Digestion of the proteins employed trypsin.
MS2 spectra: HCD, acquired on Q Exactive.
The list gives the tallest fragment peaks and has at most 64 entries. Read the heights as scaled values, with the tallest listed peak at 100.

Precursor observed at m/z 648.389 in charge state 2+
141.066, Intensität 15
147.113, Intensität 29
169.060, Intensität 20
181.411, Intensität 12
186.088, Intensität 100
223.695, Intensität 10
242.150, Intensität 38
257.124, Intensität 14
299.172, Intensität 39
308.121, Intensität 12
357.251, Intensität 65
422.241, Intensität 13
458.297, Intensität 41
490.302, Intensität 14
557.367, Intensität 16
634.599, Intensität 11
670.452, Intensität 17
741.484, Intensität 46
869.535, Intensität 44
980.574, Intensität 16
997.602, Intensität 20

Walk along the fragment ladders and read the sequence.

The precursor m/z of 648.389 at charge 2+ translates to a neutral mass of 1294.763 Da.

y series, read from the C-terminus, beginning at water plus a proton (19.018):
y1 147.113: +128.095 = K
y3 357.251: +210.138 = possibly L/I + P (order not shown)
y4 458.297: +101.046 = T
y5 557.367: +99.070 = V
y6 670.452: +113.085 = L/I
y7 741.484: +71.032 = A
y8 869.535: +128.051 = Q
y9 997.602: +128.067 = Q
From the final y ion to the full peptide (MH+): 298.17 = an unassigned stretch

b ladder from the N-terminus, baseline proton = 1.007:
b2 186.088: +185.081 = possibly A + N, or G + Q (order not shown)
b3 299.172: +113.084 = L/I

Sequence with mass gaps: [185.081]LQQALVT[210.138]K. Mass does not tell L from I, so L stands for either.

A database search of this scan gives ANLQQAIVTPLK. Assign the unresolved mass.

185.081: AN, 185.080 by calculation
210.138: PL, 210.137 by calculation
Calculated mass 1294.761 Da; observed 1294.763 Da.

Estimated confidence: 99%
Fragment ions:
147.113: y1
357.251: y3
458.297: y4
557.367: y5
670.452: y6
741.484: y7
869.535: y8
997.602: y9
186.088: b2
299.172: b3
980.574: y9-NH3
490.302: y9-H2O++
169.060: b2-NH3
242.150: internal LQ
257.124: internal QQ